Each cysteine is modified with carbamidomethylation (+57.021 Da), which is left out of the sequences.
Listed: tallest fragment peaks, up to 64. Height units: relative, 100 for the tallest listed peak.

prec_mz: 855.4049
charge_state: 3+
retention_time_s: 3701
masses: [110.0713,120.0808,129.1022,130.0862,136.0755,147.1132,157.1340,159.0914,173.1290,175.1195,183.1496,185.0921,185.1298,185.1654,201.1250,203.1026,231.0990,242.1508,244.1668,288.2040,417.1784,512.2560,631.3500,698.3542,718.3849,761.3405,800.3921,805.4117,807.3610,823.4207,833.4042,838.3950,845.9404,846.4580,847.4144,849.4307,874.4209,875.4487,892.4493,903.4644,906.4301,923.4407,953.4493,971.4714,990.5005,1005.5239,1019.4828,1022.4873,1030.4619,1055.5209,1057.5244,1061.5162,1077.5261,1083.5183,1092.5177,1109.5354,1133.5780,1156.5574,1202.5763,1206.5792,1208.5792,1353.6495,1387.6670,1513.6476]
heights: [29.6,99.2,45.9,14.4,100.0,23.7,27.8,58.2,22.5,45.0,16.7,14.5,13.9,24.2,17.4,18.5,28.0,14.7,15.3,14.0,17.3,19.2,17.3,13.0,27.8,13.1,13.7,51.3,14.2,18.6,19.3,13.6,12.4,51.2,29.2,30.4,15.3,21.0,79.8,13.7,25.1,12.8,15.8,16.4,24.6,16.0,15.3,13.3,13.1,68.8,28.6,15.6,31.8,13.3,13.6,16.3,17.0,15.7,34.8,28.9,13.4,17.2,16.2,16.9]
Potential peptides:
1. TEWFTNPTTVNAFYSSSTNQIR (prob. 99%)
PTMs: none | Elemental formula: C114H166N30O38 | Calculated mass: 2563.1979 Da | Backbone bonds with an ion: 11 of 21 | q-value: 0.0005 | Residues the ladder does not order: T1-E2, F4-V10, N11-A12, T18-Q20
Fragment ions: 120.0808 [F immonium], 136.0755 [Y immonium], 159.0914 [W immonium], 173.1290 [internal-TV-28], 175.1195 [y1], 201.1250 [internal-TV], 203.1026 [a2], 231.0990 [b2], 242.1508 [internal-QI], 288.2040 [y2], 417.1784 [b3], 631.3500 [y5], 718.3849 [y6], 805.4117 [y7], 892.4493 [y8], 1055.5209 [y9], 1202.5763 [y10], 1387.6670 [y12]

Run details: Sample from Scophthalmus maximus. The sample: material: liver lipid droplets; time: 48 hours post-injection; treatment: PBS injection (control). Protease used: trypsin. How were the spectra acquired? On Q Exactive HF, using HCD.